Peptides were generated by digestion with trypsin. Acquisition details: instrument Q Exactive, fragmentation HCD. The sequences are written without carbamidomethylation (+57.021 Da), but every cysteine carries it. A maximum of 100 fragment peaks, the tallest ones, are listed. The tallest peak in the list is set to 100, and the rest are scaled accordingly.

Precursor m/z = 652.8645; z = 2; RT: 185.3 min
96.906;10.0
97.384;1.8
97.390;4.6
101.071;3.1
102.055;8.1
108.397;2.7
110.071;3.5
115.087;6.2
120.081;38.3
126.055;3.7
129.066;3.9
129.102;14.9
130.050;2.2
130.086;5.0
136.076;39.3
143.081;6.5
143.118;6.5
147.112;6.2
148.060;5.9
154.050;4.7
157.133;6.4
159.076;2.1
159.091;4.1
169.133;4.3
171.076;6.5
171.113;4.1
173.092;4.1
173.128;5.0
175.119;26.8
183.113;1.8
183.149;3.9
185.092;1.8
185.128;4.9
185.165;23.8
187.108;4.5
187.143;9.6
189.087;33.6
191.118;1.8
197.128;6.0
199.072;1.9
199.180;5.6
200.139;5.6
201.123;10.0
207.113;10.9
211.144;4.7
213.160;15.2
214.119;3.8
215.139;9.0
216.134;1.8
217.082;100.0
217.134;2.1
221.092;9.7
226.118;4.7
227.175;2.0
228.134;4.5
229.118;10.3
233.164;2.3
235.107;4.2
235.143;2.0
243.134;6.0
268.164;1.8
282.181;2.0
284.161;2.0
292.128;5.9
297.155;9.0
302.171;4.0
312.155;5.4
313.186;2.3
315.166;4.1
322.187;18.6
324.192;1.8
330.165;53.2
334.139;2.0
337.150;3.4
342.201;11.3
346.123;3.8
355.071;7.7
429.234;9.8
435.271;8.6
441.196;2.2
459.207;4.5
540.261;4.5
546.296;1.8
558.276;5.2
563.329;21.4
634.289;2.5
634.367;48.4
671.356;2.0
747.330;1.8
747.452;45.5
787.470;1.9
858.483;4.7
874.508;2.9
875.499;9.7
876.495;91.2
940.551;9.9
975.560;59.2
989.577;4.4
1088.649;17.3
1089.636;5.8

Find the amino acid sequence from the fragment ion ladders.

A precursor at m/z 652.8645 with charge 2+ means a neutral mass of 1303.714 Da.

The y series is read from the C-terminus and starts from water plus a proton (19.018):
y1 175.119: +156.101 = R
y2 322.187: +147.068 = F
y3 435.271: +113.084 = L/I
y4 563.329: +128.058 = Q
y5 634.367: +71.038 = A
y6 747.452: +113.085 = L/I
y7 876.495: +129.043 = E
y8 975.560: +99.065 = V
y9 1088.649: +113.089 = L/I
From the final y ion to the full peptide (MH+): 216.07 = a gap that could be D + T, or E + S

Reading from the N-terminal end, the b series starts at a proton (1.007):
b2 217.082: +216.075 = a gap that could be D + T, or E + S
b3 330.165: +113.083 = L/I
b4 429.234: +99.069 = V
b5 558.276: +129.042 = E
b6 671.356: +113.080 = L/I

These steps get as far as [216.075 Da]LVELAQLFR, leaving the gaps open. Mass does not tell L from I, so L stands for either.

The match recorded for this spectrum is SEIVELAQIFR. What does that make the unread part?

- SE: calculated 216.075, observed 216.075
The peptide's calculated mass is 1303.714 Da.

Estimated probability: 99%
Fragment annotation:
b2: 217.082
y7: 876.495
y8: 975.560
b3: 330.165
y5: 634.367
y6: 747.452
imm. F: 120.081
a2: 189.087
y1: 175.119
int. IV-CO: 185.165
y4: 563.329
y2: 322.187
y9: 1088.649
int. IV: 213.160
int. EIV: 342.201
int. VE: 229.118
int. VE-CO: 201.123
b4: 429.234
int. EI-CO: 215.139
y3: 435.271
imm. E: 102.055
int. LA-CO: 157.133
int. EI: 243.134
b3-H2O: 312.155
b5: 558.276
int. LA: 185.128
y7-H2O: 858.483
b5-H2O: 540.261
a3: 302.171
imm. Q: 101.071
int. LAQ: 313.186
b6: 671.356
b2-H2O: 199.072
int. EIV-H2O: 324.192